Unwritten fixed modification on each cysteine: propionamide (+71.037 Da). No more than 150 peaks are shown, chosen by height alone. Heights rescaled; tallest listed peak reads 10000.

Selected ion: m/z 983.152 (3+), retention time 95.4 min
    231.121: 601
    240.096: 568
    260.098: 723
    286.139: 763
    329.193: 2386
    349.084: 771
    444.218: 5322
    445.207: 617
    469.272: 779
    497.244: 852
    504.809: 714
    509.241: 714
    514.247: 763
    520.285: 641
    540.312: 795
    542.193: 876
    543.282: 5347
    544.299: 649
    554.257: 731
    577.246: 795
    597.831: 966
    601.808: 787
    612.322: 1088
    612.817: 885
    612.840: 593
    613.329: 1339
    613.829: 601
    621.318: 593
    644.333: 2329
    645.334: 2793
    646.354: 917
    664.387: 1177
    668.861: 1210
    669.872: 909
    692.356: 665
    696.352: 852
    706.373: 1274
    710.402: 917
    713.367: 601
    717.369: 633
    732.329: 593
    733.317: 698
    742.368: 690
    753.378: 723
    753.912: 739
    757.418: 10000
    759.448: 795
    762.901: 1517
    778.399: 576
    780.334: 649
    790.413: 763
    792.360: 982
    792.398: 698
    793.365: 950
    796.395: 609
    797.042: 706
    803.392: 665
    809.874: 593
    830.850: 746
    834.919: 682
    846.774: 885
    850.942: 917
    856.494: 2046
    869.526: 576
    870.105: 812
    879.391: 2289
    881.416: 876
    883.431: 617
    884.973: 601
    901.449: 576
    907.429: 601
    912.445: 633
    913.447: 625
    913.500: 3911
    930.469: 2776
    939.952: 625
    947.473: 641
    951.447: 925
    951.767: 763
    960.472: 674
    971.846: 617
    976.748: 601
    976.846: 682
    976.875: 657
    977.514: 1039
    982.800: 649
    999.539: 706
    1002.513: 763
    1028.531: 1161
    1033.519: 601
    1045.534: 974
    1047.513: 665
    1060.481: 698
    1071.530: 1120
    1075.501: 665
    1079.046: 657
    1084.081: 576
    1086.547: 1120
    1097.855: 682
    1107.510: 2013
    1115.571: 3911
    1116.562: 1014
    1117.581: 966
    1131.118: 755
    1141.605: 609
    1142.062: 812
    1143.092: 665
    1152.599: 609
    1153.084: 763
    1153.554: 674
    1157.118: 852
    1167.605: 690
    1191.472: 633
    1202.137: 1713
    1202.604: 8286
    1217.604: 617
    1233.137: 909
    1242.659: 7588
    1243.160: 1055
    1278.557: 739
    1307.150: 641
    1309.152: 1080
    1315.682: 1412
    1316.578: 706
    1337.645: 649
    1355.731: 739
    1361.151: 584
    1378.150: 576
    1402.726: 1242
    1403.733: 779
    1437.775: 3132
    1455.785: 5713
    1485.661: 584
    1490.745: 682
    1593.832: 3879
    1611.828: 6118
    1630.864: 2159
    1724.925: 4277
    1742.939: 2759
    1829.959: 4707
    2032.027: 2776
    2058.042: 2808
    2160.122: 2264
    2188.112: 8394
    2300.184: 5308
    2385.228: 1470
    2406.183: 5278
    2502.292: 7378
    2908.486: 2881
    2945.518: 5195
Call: TQSNLPTSLEGLSNLADVDLSCNDLTR (90%)
Modifications: only the fixed ones
Molecular formula: C121H203N35O48S
Intensity explained: 8%
Bond coverage: 7 of 26
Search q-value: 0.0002
From protein: Protein flightless-1 homolog (FLII, Q13045)
Measured neutral mass: 2946.434 Da
Order not fixed by the main ion series: T1-L5, P6-T7, S8-E10, G11-N14, L15-V18, D19-L20, C22-R27
Assignments: [(792.360, "y6"), (879.391, "y7"), (1107.510, "y9"), (554.257, "y9(2+)"), (753.378, "y13(2+)"), (1202.604, "y22(2+)"), (742.368, "b7"), (1071.530, "b10"), (901.449, "y16-H2O(2+)"), (1307.150, "y24-H2O(2+)"), (793.365, "y6 iso1")]

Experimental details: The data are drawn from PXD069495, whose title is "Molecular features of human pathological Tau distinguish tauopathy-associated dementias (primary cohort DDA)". The origin of the sample is Homo sapiens. Sample conditions: material: cerebral cortex; clinical group: chronic traumatic encephalopathy; extract: sarkosyl-insoluble fraction. The enzyme used for digestion was trypsin. The spectra were recorded on timsTOF Pro.